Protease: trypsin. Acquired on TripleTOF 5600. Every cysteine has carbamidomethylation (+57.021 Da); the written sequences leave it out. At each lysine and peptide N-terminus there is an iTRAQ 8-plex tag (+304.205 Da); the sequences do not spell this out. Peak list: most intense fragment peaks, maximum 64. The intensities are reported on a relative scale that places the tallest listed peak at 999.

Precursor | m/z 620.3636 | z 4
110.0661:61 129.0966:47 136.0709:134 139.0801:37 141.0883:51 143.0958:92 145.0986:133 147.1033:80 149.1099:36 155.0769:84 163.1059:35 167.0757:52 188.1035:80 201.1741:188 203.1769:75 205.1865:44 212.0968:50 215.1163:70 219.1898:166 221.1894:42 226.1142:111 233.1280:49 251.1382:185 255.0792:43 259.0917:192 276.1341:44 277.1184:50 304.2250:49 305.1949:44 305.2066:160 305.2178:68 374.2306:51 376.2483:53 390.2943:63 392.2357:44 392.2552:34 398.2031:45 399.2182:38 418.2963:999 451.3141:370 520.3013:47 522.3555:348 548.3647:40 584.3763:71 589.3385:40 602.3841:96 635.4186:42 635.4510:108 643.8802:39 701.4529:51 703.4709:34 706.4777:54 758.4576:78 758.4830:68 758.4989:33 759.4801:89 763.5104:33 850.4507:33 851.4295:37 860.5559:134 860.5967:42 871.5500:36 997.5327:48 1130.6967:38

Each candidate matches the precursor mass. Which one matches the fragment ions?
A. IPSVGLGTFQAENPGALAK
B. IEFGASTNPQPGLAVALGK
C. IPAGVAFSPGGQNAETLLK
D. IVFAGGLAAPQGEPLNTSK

Choose A, IPSVGLGTFQAENPGALAK.

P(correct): 0.99
What each peak is: 418.2963 b1, 451.3141 y1, 522.3555 y2, 860.5559 y6, 635.4510 y3, 602.3841 b3, 584.3763 b3-H2O, 758.4830 b5, 390.2943 a1, 706.4777 y4, 701.4529 b4, 276.1341 int FQ, 871.5500 b6, 763.5104 y5